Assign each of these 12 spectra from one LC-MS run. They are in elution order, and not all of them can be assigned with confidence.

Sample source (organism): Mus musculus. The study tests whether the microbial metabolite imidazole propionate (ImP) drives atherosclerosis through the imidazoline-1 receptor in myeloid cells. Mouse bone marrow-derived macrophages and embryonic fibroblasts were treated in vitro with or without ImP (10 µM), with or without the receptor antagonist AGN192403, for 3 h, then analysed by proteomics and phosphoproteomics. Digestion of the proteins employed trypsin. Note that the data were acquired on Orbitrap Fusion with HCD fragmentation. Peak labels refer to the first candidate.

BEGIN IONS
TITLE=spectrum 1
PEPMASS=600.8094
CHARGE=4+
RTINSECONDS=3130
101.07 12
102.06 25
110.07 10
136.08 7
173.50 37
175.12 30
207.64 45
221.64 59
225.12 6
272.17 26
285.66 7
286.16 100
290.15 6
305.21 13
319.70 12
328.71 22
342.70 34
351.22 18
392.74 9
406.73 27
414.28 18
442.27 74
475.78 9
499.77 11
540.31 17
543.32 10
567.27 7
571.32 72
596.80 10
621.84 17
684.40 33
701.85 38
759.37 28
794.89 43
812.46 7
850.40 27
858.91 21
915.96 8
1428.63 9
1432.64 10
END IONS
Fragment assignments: 175.12 y1 +R; 290.15 y2 +D; 475.78 y5++ +EVK(+304.21); 540.31 y6++ +E; 621.84 y7++ +Y; 701.85 y8++ +C(+57.02); 759.37 y9++ +N(+0.98); 794.89 y10++ +A; 858.91 y11++ +Q; 442.27 b1 +(+304.21)-H; 221.64 b1++; 571.32 b2 +E; 286.16 b2++; 684.40 b3 +L; 342.70 b3++; 812.46 b4 +Q; 406.73 b4++; 499.77 b6++ +AN(+0.98); 850.40 y11-NH3++; 414.28 a1; 543.32 a2; 101.07 imm Q; 102.06 imm E; 110.07 imm H; 136.08 imm Y; 305.21 tag ion
Putative peptide: (+304.21)-HELQAN(+0.98)C(+57.02)YEEVK(+304.21)DR
Chance of being right: 99%
Precursor mass error: +2.0 ppm; Residues whose order the peaks leave open: E10-K12

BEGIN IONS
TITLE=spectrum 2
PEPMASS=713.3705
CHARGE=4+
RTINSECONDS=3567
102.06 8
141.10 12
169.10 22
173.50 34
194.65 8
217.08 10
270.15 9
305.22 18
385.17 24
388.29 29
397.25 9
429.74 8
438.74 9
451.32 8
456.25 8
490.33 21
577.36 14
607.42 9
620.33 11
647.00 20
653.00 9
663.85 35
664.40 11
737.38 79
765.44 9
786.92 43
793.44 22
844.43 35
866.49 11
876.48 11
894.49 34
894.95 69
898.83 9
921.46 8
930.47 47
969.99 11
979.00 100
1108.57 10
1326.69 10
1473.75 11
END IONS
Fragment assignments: 607.42 y2 +K(+304.21)R; 397.25 y4++ +GE; 620.33 y8++; 1326.69 y9 +S; 663.85 y9++; 1473.75 y10 +F; 737.38 y10++; 786.92 y11++ +V; 844.43 y12++ +D; 894.95 y13++ +T; 930.47 y14++ +A; 979.00 y15++ +P; 653.00 y15+++; 490.33 b2 +K(+304.21)G; 577.36 b3 +S; 664.40 b4 +S; 793.44 b5 +E; 894.49 b6 +T; 921.46 y14-H2O++; 969.99 y15-H2O++; 876.48 b6-H2O; 438.74 b6-H2O++; 765.44 a5; 866.49 a6; 141.10 internal PA-CO; 169.10 internal PA; 217.08 internal SE; 270.15 internal TPA; 385.17 internal PATD; 102.06 imm E; 305.22 tag ion
Putative peptide: K(+304.21)GSSETPATDVFSSTEEGEK(+304.21)R
Chance of being right: 99%
Precursor mass error: -0.4 ppm; Residues whose order the peaks leave open: K1-G2, S14-E17, G18-E19, K20-R21

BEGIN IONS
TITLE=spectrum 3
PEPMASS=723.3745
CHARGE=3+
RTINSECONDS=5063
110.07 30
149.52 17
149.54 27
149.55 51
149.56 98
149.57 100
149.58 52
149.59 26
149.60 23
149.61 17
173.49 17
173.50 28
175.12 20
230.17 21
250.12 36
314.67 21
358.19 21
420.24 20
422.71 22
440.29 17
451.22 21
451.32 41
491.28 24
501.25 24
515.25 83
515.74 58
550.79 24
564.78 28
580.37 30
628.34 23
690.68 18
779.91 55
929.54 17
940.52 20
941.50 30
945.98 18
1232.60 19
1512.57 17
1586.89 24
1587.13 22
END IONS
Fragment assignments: 451.32 y1 +K(+304.21); 580.37 y2 +E; 940.52 y5 +SC(+57.02)L; 420.24 b1 +(+304.21)-D; 491.28 b2 +A; 628.34 b3 +H; 314.67 b3++; 358.19 b4++ +S; 422.71 b5++ +Q(+0.98); 451.22 b6++ +G; 515.74 b7++ +E; 110.07 imm H
Putative peptide: (+304.21)-DAHSQ(+0.98)GEVVSC(+57.02)LEK(+304.21)
Chance of being right: 95%
Precursor mass error: -2.7 ppm; Residues whose order the peaks leave open: S10-L12

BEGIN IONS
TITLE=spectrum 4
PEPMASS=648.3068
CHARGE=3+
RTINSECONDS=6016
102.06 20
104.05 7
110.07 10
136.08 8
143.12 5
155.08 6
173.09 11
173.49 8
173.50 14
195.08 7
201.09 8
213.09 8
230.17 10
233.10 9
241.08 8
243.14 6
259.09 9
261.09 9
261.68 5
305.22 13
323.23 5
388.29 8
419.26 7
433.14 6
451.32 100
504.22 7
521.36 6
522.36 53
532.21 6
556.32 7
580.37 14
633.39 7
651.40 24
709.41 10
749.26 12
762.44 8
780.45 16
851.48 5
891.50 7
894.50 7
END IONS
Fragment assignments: 451.32 y1 +K(+304.21); 522.36 y2 +A; 261.68 y2++; 651.40 y3 +E; 780.45 y4 +E; 851.48 y5 +A; 261.09 b2 +ME; 433.14 b4 +DG; 532.21 b5 +V; 749.26 b7 +GC(+57.02); 633.39 y3-H2O; 762.44 y4-H2O; 233.10 a2; 504.22 a5; 155.08 internal TA-H2O; 173.09 internal TA; 201.09 internal AE; 241.08 internal EE-H2O; 243.14 internal LE; 259.09 internal EE; 102.06 imm E; 104.05 imm M; 305.22 tag ion
Putative peptide: MEDGVGC(+57.02)LETAEEAK(+304.21)
Chance of being right: 99%
Precursor mass error: +0.1 ppm; Residues whose order the peaks leave open: M1-E2, D3-G4, G6-C7, L8-T10

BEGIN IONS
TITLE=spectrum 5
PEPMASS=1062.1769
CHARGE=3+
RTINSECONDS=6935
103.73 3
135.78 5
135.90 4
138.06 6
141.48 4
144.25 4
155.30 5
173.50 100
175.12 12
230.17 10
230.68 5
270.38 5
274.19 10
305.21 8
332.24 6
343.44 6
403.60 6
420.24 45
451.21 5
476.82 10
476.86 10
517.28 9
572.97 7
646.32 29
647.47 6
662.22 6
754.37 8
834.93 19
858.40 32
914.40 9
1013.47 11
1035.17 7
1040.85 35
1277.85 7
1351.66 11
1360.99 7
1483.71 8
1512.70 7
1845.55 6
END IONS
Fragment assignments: 175.12 y1 +R; 274.19 y2 +V; 517.28 y4 +NE; 646.32 y5 +E; 858.40 y7 +PD; 834.93 y11++; 420.24 b1 +(+304.21)-N(+0.98); 754.37 b4 +GNY; 914.40 b5 +C(+57.02); 1013.47 b6 +V; 1040.85 p-CH4SO+++; 305.21 tag ion
Putative peptide: (+304.21)-N(+0.98)GNYC(+57.02)VLQM(+15.99)DQSYK(+304.21)PDENEVR
Chance of being right: 98%
Precursor mass error: -0.3 ppm; Residues whose order the peaks leave open: G2-Y4, L7-D10, Q11-K14, P15-D16, N18-E19

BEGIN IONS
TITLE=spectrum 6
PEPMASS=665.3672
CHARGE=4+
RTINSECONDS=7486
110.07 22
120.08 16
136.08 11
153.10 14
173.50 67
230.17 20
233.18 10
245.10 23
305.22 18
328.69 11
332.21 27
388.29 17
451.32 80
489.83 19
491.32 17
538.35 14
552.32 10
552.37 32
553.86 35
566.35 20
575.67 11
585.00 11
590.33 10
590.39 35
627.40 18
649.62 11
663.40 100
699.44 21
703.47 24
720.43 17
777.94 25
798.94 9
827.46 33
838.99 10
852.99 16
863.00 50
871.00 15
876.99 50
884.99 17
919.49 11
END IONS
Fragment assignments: 451.32 y1 +K(+304.21); 552.37 y2 +T; 699.44 y3 +F; 489.83 b3++ +(+304.21)-K(+304.21)QI; 553.86 b4++ +Q; 627.40 b5++ +F; 720.43 b7++ +AD; 777.94 b8++ +D; 120.08 imm F; 305.22 tag ion
Putative peptide: (+304.21)-K(+304.21)QIQFADDM(+15.99)QEFTK(+304.21) at M+1
Chance of being right: 99%
Residues whose order the peaks leave open: K1-I3, A6-D7, M9-E11

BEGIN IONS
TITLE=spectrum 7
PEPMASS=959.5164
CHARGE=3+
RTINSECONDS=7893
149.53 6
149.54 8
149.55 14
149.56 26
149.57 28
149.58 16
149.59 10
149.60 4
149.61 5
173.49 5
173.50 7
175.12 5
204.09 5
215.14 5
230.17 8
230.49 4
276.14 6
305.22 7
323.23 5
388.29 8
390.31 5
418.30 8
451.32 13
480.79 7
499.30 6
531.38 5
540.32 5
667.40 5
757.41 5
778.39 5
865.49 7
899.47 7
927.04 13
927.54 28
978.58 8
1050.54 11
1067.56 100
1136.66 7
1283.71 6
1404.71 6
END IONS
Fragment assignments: 175.12 y1 +R; 499.30 y4 +PVQ; 899.47 y8; 1067.56 y10 +PA; 865.49 b5; 978.58 b6 +I; 540.32 b7++ +T; 1136.66 b8 +G; 1283.71 b9 +F; 1050.54 y10-NH3; 480.79 b6-H2O++; 305.22 tag ion
Putative peptide: TK(+304.21)TETITGFQVDAIPANGQTPVQR
Chance of being right: 90%
Precursor mass error: -3.1 ppm; Residues whose order the peaks leave open: T1-T5, Q10-I14, P15-A16, N17-T20, P21-Q23

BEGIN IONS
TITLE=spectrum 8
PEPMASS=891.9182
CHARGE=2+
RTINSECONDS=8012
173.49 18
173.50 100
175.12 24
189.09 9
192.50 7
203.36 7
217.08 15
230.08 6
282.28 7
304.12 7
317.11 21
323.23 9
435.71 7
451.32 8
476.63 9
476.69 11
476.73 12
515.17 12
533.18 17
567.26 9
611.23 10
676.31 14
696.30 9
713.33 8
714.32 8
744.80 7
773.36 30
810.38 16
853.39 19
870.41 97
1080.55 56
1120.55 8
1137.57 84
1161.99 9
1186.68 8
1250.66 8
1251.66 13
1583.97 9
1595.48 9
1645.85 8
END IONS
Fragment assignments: 175.12 y1 +R; 676.31 y5; 773.36 y6 +P; 870.41 y7 +P; 1080.55 y9 +PL; 1137.57 y10 +G; 1250.66 y11 +L; 217.08 b2 +TD; 304.12 b3 +S; 533.18 b5 +ND; 853.39 y7-NH3; 1120.55 y10-NH3; 515.17 b5-H2O; 189.09 a2; 230.08 internal ND; 317.11 internal DSN; 567.26 internal PPGWE; 696.30 internal PPGWEE
Putative peptide: TDSNDLGPLPPGWEER
Chance of being right: 99%
Precursor mass error: -0.1 ppm; Residues whose order the peaks leave open: T1-D2, N4-D5, P8-L9, G12-E15

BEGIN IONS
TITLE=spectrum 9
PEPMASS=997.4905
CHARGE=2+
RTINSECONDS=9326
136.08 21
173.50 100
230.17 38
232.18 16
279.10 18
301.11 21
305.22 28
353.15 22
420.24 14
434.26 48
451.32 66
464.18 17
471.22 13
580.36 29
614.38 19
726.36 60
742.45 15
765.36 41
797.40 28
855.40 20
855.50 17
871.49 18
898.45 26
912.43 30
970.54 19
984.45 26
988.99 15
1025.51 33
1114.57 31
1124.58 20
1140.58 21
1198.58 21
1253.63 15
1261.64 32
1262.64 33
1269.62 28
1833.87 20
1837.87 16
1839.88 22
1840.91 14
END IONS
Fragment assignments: 451.32 y1 +K(+304.21); 580.36 y2 +E; 855.50 y4 +FQ; 1114.57 y7 +GSD; 1261.64 y8 +F; 279.10 b2 +YD; 464.18 b4 +GQ; 988.99 p-NH3++; 301.11 internal DGQ; 136.08 imm Y; 305.22 tag ion; 1262.64 y8 iso1
Putative peptide: YDGQVAVFGSDFQEK(+304.21)
Chance of being right: 99%
Precursor mass error: -4.5 ppm; Residues whose order the peaks leave open: Y1-D2, G3-Q4, V5-V7, G9-D11, F12-Q13

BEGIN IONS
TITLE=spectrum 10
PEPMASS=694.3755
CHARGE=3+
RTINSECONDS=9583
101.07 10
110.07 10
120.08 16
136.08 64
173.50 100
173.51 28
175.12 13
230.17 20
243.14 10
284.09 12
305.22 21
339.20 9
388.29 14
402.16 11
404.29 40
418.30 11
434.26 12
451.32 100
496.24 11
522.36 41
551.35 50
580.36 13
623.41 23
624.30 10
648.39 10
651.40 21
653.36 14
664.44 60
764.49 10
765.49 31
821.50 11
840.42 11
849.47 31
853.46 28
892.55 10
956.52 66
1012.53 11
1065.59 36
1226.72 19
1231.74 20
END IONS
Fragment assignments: 175.12 y1 +R; 956.52 y8; 418.30 b1 +(+304.21)-I; 849.47 b5; 1012.53 b6 +Y; 101.07 imm Q; 136.08 imm Y; 305.22 tag ion
Putative peptide: (+304.21)-ISQTN(+0.98)YIPTQQDVLR
Chance of being right: 40%
Could also be: (+304.21)-ISQ(+0.98)TNYIPTQQDVLR (prob. 10%); something else (prob. 50%)

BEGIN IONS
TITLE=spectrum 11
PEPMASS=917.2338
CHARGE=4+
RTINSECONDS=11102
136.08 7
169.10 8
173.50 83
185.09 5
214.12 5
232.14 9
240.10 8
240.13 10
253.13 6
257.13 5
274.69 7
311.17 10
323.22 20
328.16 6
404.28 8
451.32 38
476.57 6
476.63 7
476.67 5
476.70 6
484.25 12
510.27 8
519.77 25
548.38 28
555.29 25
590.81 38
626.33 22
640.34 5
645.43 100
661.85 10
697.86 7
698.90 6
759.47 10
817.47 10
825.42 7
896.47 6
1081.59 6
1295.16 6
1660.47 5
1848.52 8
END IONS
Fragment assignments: 451.32 y1 +K(+304.21); 548.38 y2 +P; 274.69 y2++; 645.43 y3 +P; 323.22 y3++; 759.47 y4 +N; 698.90 y11++; 640.34 b6; 825.42 b8 +NA; 896.47 b9 +A; 214.12 internal AAA; 240.13 internal PAA; 257.13 internal ANA; 311.17 internal PAAA; 328.16 internal AQQ; 510.27 internal PAAAAQ
Putative peptide: LAQQQANAAAAAAAAAATATSTAATTPAAAAQQNPPK(+304.21)
Chance of being right: 60%
Could also be: something else (prob. 40%)

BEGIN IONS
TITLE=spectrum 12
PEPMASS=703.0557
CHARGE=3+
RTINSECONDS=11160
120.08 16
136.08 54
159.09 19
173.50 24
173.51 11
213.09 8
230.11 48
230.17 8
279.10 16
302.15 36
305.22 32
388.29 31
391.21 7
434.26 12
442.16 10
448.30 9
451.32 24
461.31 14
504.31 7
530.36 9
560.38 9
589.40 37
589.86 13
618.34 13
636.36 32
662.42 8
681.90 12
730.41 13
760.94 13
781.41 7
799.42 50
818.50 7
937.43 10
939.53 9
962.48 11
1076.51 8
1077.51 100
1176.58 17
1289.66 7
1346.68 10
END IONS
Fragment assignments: 230.11 y2 +PN; 662.42 y3 +K(+304.21); 818.50 y5 +GV; 434.26 b1 +(+304.21)-E; 636.36 b3 +TT; 799.42 b4 +Y; 962.48 b5 +Y; 1077.51 b6 +D; 1176.58 b7 +V; 1289.66 b8 +L; 1346.68 b9 +G; 939.53 b11++ +VK(+304.21); 213.09 y2-NH3; 618.34 b3-H2O; 781.41 b4-H2O; 279.10 internal YD; 442.16 internal YYD; 530.36 internal K(+304.21)P; 589.40 internal GVK(+304.21); 136.08 imm Y; 305.22 tag ion
Putative peptide: (+304.21)-ETTYYDVLGVK(+304.21)PN
Chance of being right: 99%
Precursor mass error: -2.0 ppm; Residues whose order the peaks leave open: P12-N13